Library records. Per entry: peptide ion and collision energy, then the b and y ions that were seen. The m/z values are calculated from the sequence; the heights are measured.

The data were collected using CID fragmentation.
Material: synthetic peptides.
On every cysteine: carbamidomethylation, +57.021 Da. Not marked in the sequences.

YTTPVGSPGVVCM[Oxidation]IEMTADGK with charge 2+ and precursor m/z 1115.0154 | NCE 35
```
> 932.44 100 = y18^2+
> 1523.69 79 = y14
> 982.96 36 = y19^2+
> 1270.55 26 = y11
> 1667.74 20 = y16
> 1171.48 18 = y10
> 762.35 9 = y14^2+
> 1610.72 8 = y15
> 622.29 8 = y6
> 864.41 8 = y8
> 1058.55 8 = b11
> 751.33 7 = y7
> 834.38 6 = y16^2+
> 491.25 6 = y5
> 1478.70 5 = b14
> 1426.64 5 = y13
> 959.48 5 = b10
> 1011.45 4 = y9
> 706.34 4 = b7
> 1607.74 4 = b15
> 1369.62 3 = y12
> 803.39 3 = b8
> 1738.78 2 = b16
> 562.29 2 = b5
> 390.20 2 = y4
> 1863.86 2 = y18
> 1218.58 2 = b12
> 860.41 2 = b9
> 883.91 2 = y17^2+
> 619.31 2 = b6
> 1033.48 1 = y20^2+
> 586.24 1 = y10^2+
> 1910.87 1 = b18
> 1766.81 1 = y17
> 1365.62 1 = b13
> 1839.83 1 = b17
> 463.22 1 = b4
> 685.31 1 = y12^2+
> 319.16 1 = y3
> 1964.91 1 = y19
> 713.82 1 = y13^2+
```

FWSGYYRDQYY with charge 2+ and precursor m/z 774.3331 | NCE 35
```
> 683.80 100 = b10^2+
> 1214.51 98 = y9
> 907.39 43 = y6
> 1203.52 43 = b9
> 334.15 37 = b2
> 1127.48 27 = y8
> 744.33 23 = y5
> 345.14 21 = y2
> 960.44 15 = b7
> 700.80 15 = y10^2+
> 641.27 14 = b5
> 602.26 12 = b9^2+
> 1075.46 11 = b8
> 1070.46 11 = y7
> 588.23 7 = y4
> 421.19 7 = b3
> 1366.59 7 = b10
> 804.34 5 = b6
> 607.76 5 = y9^2+
> 473.20 3 = y3
> 478.21 3 = b4
> 538.24 2 = b8^2+
> 1400.59 2 = y10
> 564.24 1 = y8^2+
> 480.72 1 = b7^2+
```

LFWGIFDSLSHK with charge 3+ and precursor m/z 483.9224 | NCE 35
```
> 668.84 100 = y11^2+
> 261.16 60 = b2
> 502.26 58 = y9^2+
> 833.42 9 = y7
> 447.24 8 = b3
> 417.21 7 = y7^2+
> 571.32 5 = y5
> 686.35 4 = y6
> 371.20 4 = y3
> 286.16 3 = y5^2+
> 617.34 3 = b5
> 504.26 3 = b4
> 343.68 2 = y6^2+
> 1003.52 2 = y9
> 946.50 1 = y8
> 652.33 1 = b11^2+
> 284.17 1 = y2
> 879.44 1 = b7
> 147.11 1 = y1
> 966.47 1 = b8
> 764.41 1 = b6
> 242.65 1 = y4^2+
> 484.29 1 = y4
> 142.59 1 = y2^2+
> 1166.59 1 = b10
> 186.11 1 = y3^2+
> 1079.56 1 = b9
> 1189.60 1 = y10
```

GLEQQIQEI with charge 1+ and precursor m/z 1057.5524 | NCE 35
```
> 926.46 100 = b8
> 669.36 41 = b6
> 797.42 30 = b7
> 556.27 11 = b5
> 758.40 6 = y6
> 630.35 5 = y5
> 887.45 4 = y7
> 428.21 3 = b4
> 502.29 2 = y4
> 300.16 1 = b3
> 389.20 1 = y3
> 1000.53 1 = y8
```

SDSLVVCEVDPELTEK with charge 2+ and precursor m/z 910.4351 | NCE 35
```
> 716.38 100 = y6
> 1219.55 98 = y10
> 831.41 88 = y7
> 1318.62 81 = y11
> 1104.49 56 = b10
> 989.46 46 = b9
> 1059.52 34 = y9
> 930.48 30 = y8
> 502.25 29 = b5
> 890.39 25 = b8
> 601.32 22 = b6
> 1417.69 22 = y12
> 377.20 21 = y3
> 761.35 21 = b7
> 1443.67 18 = b13
> 1673.76 7 = b15
> 490.29 6 = y4
> 403.18 6 = b4
> 765.89 5 = y13^2+
> 1330.58 5 = b12
> 1544.71 4 = b14
> 1530.77 3 = y13
> 619.33 3 = y5
> 1201.54 3 = b11
> 290.10 2 = b3
> 809.41 2 = y14^2+
> 709.35 2 = y12^2+
> 530.26 2 = y9^2+
> 276.16 2 = y2
> 659.81 2 = y11^2+
> 610.28 1 = y10^2+
```

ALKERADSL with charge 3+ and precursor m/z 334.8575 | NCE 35
```
> 436.24 100 = b8^2+
> 409.72 13 = y7^2+
> 392.72 6 = b7^2+
> 132.10 5 = y1
> 157.12 5 = b3^2+
> 185.13 4 = b2
> 466.26 2 = y8^2+
> 219.13 1 = y2
> 299.69 1 = b5^2+
> 335.21 1 = b6^2+
> 405.20 1 = y4
> 669.40 1 = b6
> 221.64 1 = b4^2+
> 442.27 1 = b4
> 690.34 1 = y6
> 561.30 1 = y5
```

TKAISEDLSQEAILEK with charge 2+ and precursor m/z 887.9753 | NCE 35
```
> 1361.68 100 = y12
> 917.49 45 = y8
> 1545.80 42 = y14
> 1030.58 41 = y9
> 1145.60 41 = y10
> 1386.71 36 = b13
> 1274.65 36 = y11
> 745.37 33 = b7
> 858.46 31 = b8
> 389.24 29 = y3
> 414.27 28 = b4
> 1474.76 28 = y13
> 502.32 25 = y4
> 573.31 25 = y10^2+
> 573.36 25 = y5
> 1273.63 23 = b12
> 1499.80 21 = b14
> 702.40 20 = y6
> 830.46 17 = y7
> 630.35 16 = b6
> 1202.59 16 = b11
> 1628.84 15 = b15
> 945.49 11 = b9
> 1073.55 11 = b10
> 773.40 8 = y14^2+
> 501.30 8 = b5
> 276.16 7 = y2
> 301.19 6 = b3
> 637.83 6 = y11^2+
> 473.25 5 = b9^2+
> 693.86 2 = b13^2+
> 459.25 2 = y8^2+
> 515.79 1 = y9^2+
> 429.73 1 = b8^2+
> 537.28 1 = b10^2+
```

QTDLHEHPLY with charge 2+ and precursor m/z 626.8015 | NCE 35
```
> 536.26 100 = b9^2+
> 392.22 61 = y3
> 595.28 49 = b5
> 562.77 42 = y9^2+
> 861.38 40 = b7
> 479.72 33 = b8^2+
> 529.28 17 = y4
> 795.38 15 = y6
> 398.19 14 = y6^2+
> 1071.52 13 = b9
> 1023.49 12 = y8
> 908.46 12 = y7
> 182.08 11 = y1
> 724.33 9 = b6
> 512.25 9 = y8^2+
> 458.22 9 = b4
> 295.17 9 = y2
> 658.32 8 = y5
> 454.73 7 = y7^2+
> 431.20 6 = b7^2+
> 345.14 6 = b3
> 958.44 5 = b8
> 230.11 5 = b2
> 298.15 3 = b5^2+
> 1124.54 3 = y9
```

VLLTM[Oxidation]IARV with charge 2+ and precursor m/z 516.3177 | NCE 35
```
> 457.78 100 = b8^2+
> 819.48 70 = y7
> 410.24 61 = y7^2+
> 458.31 55 = y4
> 706.39 48 = y6
> 213.16 34 = b2
> 274.19 19 = y2
> 345.22 18 = y3
> 605.34 18 = y5
> 466.78 13 = y8^2+
> 758.45 12 = b7
> 326.24 12 = b3
> 687.41 10 = b6
> 427.29 7 = b4
> 574.33 7 = b5
> 914.55 5 = b8
> 353.70 4 = y6^2+
> 932.56 3 = y8
> 303.18 1 = y5^2+
```

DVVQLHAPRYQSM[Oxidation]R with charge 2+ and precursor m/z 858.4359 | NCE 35
```
> 800.92 100 = y13^2+
> 763.41 19 = b7
> 692.37 12 = b6
> 1016.56 6 = b9
> 555.31 5 = b5
> 1541.75 5 = b13
> 953.46 5 = y7
> 751.39 5 = y12^2+
> 637.82 4 = y10^2+
> 700.31 3 = y5
> 701.85 3 = y11^2+
> 581.28 3 = y9^2+
> 1024.50 3 = y8
> 442.23 3 = b4
> 1307.69 2 = b11
> 1179.63 2 = b10
> 654.35 2 = b11^2+
> 771.38 2 = b13^2+
> 314.17 2 = b3
> 697.86 2 = b12^2+
> 409.19 2 = y3
> 537.24 1 = y4
> 1161.56 1 = y9
> 1394.72 1 = b12
> 322.15 1 = y2
> 382.21 1 = b7^2+
> 590.32 1 = b10^2+
> 477.23 1 = y7^2+
> 1402.70 1 = y11
> 860.46 1 = b8
```